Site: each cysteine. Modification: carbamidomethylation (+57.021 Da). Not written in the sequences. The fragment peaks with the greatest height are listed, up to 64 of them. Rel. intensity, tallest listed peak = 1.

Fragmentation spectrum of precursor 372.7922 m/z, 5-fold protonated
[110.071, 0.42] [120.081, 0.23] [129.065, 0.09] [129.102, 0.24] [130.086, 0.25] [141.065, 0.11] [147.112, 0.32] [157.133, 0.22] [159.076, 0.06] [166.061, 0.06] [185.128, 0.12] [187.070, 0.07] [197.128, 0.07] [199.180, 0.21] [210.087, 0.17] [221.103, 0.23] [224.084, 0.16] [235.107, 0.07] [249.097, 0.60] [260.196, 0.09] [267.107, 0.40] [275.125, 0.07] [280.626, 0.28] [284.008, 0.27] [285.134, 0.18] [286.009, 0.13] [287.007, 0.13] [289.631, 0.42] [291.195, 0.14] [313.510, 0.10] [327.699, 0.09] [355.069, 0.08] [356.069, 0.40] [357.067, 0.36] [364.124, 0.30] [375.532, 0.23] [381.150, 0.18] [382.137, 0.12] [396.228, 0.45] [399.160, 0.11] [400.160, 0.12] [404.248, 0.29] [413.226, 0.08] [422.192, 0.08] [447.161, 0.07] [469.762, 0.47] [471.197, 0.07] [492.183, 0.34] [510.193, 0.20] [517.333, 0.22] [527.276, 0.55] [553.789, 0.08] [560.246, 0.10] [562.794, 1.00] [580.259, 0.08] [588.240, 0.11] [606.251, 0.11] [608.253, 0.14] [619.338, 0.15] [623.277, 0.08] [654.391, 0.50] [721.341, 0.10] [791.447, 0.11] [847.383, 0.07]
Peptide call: EHN[Deamidated]QLLADFHHIGSIK
Confidence in the match: 65%
Alternatives: EHNQ[Deamidated]LLADFHHIGSIK 30%
Species: Homo sapiens
Peak annotations for the first candidate:
- 562.794: y10(2+)
- 249.097: b2-H2O
- 527.276: y9(2+)
- 654.391: y6
- 469.762: y8(2+)
- 396.228: y7(2+)
- 110.071: Imm-H
- 267.107: b2
- 492.183: b4-H2O
- 147.112: y1
- 364.124: b3-H2O
- 404.248: y4
- 130.086: y1-NH3
- 129.102: y1-H2O
- 375.532: y10(3+)
- 120.081: Imm-F
- 517.333: y5
- 157.133: internal-LA-CO
- 510.193: b4
- 381.150: internal-HN[Deamidated]Q
- 285.134: internal-FH
- 619.338: y11(2+)
- 400.160: internal-DFH
- 185.128: internal-LA
- 382.137: b3
- 791.447: y7
- 606.251: b5-NH3
- 313.510: y8(3+)
- 327.699: y6(2+)
- 260.196: y2
- 623.277: b5
- 553.789: y10-H2O(2+)
- 413.226: y11(3+)
- 422.192: internal-FHH
- 187.070: internal-AD
- 471.197: internal-ADFH
- 275.125: internal-HH
- 159.076: internal-AD-CO

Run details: The sample analysed here came from Homo sapiens. Proteins were cut into peptides with trypsin. Fragmented using HCD.